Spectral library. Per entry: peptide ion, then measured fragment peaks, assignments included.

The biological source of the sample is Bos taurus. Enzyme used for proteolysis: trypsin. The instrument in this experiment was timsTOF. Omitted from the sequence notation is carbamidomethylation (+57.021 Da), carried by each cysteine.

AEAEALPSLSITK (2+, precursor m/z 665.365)
peak(201.087, 3.4) b2
peak(256.169, 1.8)
peak(272.124, 8.5) b3
peak(312.116, 2.2)
peak(331.130, 1.6)
peak(357.211, 3.8)
peak(358.124, 1.9)
peak(367.197, 2.3)
peak(383.155, 4.0) b4-H2O
peak(385.205, 7.2) AEAL internal
peak(401.164, 10.3) b4
peak(409.201, 1.6)
peak(427.178, 2.4)
peak(444.201, 2.6)
peak(456.242, 2.7)
peak(462.265, 3.6)
peak(463.275, 2.6)
peak(472.200, 9.8) b5
peak(480.277, 1.8)
peak(486.247, 2.7)
peak(496.245, 1.6)
peak(514.251, 1.8)
peak(540.264, 6.5)
peak(557.289, 4.4) a6
peak(581.325, 1.9)
peak(585.287, 5.6) b6
peak(593.359, 2.2)
peak(599.339, 2.4) PSLSIT internal
peak(611.369, 1.6)
peak(619.288, 2.2)
peak(648.385, 4.4) y6
peak(727.421, 5.6) y7-H2O
peak(745.437, 100.0) y7
peak(812.420, 1.7)
peak(829.438, 2.0)
peak(858.520, 21.8) y8
peak(929.563, 23.0) y9
peak(1058.608, 14.2) y10
peak(1129.635, 13.7) y11
peak(1711.984, 2.6)
Confidence in the match: secure, 99%

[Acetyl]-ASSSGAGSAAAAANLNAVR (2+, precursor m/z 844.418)
peak(270.107, 8.4) b3-H2O
peak(288.121, 7.6) b3
peak(324.126, 8.8)
peak(356.129, 7.5)
peak(357.140, 9.0) b4-H2O
peak(367.732, 8.1)
peak(376.148, 8.1)
peak(397.178, 7.5)
peak(414.161, 45.8) b5-H2O
peak(444.219, 8.2)
peak(452.185, 11.6)
peak(459.265, 14.0) y4
peak(476.250, 7.7)
peak(485.198, 10.5) b6-H2O
peak(503.212, 10.2) b6
peak(504.204, 14.5)
peak(519.218, 10.1)
peak(525.193, 9.0)
peak(531.226, 8.1)
peak(534.207, 7.3)
peak(542.217, 19.3) b7-H2O
peak(557.260, 10.2)
peak(560.230, 39.6) b7
peak(587.239, 11.1)
peak(629.248, 39.2) b8-H2O
peak(686.387, 37.6) y6
peak(688.400, 8.1)
peak(700.284, 46.0) b9-H2O
peak(740.722, 8.5)
peak(757.428, 10.8) y7
peak(758.432, 46.8)
peak(778.894, 12.0) y18-H2O++
peak(828.462, 64.2) y8
peak(899.504, 99.3) y9
peak(900.539, 13.2)
peak(970.540, 100.0) y10
peak(1041.570, 34.8) y11
peak(1129.624, 12.2)
peak(1185.632, 29.2) y13
peak(1257.683, 11.3)
Confidence in the match: secure, 99%